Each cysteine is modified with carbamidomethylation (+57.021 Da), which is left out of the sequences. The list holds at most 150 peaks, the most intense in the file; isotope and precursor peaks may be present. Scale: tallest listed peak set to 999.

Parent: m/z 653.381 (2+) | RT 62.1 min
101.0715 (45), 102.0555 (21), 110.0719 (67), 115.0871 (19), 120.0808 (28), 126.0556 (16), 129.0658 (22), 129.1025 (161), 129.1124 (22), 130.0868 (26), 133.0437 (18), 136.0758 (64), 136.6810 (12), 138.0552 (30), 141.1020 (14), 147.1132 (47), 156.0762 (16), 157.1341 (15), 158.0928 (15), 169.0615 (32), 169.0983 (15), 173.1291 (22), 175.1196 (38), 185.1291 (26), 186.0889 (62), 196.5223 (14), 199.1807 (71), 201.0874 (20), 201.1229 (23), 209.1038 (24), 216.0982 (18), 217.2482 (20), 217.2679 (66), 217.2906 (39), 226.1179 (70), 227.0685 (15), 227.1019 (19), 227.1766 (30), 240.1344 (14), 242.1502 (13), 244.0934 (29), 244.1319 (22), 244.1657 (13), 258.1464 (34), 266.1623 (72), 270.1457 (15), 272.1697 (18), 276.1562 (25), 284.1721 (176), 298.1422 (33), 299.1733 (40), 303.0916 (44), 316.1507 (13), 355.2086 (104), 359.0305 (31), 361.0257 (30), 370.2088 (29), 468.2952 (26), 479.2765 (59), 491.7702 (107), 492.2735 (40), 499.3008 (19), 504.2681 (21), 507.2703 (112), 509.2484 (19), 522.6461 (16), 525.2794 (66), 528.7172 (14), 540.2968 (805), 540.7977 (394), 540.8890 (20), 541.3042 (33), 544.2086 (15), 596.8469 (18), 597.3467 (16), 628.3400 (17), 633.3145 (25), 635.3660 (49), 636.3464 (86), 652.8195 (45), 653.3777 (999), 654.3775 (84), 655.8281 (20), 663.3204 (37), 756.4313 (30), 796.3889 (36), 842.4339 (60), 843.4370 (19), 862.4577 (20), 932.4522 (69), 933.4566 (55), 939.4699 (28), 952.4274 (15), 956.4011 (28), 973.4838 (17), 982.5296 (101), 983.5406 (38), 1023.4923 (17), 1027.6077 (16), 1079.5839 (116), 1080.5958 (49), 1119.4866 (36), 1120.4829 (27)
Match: ILPPEKEGGLPR
Posterior probability: 0.99
Modified residues: none
Matched intensity: 51%
Order not fixed by the main ion series: P4-E5, G8-L10
Peaks accounted for: 102.0555 [immonium E], 129.1124 [immonium R], 158.0928 [y1-NH3], 175.1196 [y1], 199.1807 [a2], 227.1766 [b2], 244.0934 [int EGG], 272.1697 [y2], 370.2088 [y7-NH3(2+)], 491.7702 [y9(2+)], 492.2735 [y9(2+)+i], 499.3008 [y5], 540.2968 [y10(2+)], 540.7977 [y10(2+)+i], 541.3042 [y10(2+)+2i], 596.8469 [y11(2+)], 597.3467 [y11(2+)+i], 628.3400 [y6], 653.3777 [p(2+)], 756.4313 [y7], 982.5296 [y9], 983.5406 [y9+i], 1079.5839 [y10], 1080.5958 [y10+i]

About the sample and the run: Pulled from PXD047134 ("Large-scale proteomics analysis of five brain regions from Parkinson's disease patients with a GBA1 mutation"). The sample originates from Homo sapiens. The proteins underwent trypsin digestion. Run on Q Exactive HF, fragmented with HCD.